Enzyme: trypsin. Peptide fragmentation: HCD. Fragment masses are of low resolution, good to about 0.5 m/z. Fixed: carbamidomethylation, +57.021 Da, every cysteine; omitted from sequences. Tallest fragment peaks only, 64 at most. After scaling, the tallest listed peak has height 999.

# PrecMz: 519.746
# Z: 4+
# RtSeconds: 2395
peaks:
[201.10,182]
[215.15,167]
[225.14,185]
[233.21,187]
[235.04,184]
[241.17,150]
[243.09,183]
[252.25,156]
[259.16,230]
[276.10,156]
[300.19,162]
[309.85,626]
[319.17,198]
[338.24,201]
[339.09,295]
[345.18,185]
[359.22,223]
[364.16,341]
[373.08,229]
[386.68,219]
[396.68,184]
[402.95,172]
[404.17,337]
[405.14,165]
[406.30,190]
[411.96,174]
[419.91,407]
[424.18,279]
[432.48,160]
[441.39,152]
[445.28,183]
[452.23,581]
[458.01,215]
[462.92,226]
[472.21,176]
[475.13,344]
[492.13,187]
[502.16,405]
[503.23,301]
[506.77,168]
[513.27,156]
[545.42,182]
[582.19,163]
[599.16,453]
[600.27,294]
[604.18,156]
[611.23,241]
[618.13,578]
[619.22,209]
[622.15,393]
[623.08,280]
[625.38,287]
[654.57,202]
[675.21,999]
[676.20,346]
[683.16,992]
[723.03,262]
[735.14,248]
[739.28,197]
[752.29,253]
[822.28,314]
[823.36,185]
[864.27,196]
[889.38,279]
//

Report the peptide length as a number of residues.
Residues: 18.

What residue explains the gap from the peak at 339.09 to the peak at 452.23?
Gap of 113.14 observed, consistent with residue mass 113.08 for leucine or isoleucine (L/I).

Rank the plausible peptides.
* HSGGIFIDCSIHDYDIAR (firm)

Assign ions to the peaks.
[(225.14, "b2"), (300.19, "b6^2+"), (319.17, "y5^2+"), (339.09, "b4"), (359.22, "y3"), (364.16, "y9^3+"), (424.18, "a5"), (445.28, "y7^2+"), (452.23, "b5"), (545.42, "y9^2+"), (599.16, "b6 or y15^3+"), (618.13, "y16^3+"), (625.38, "y10^2+"), (683.16, "y11^2+"), (739.28, "y12^2+"), (752.29, "y6"), (889.38, "y7")]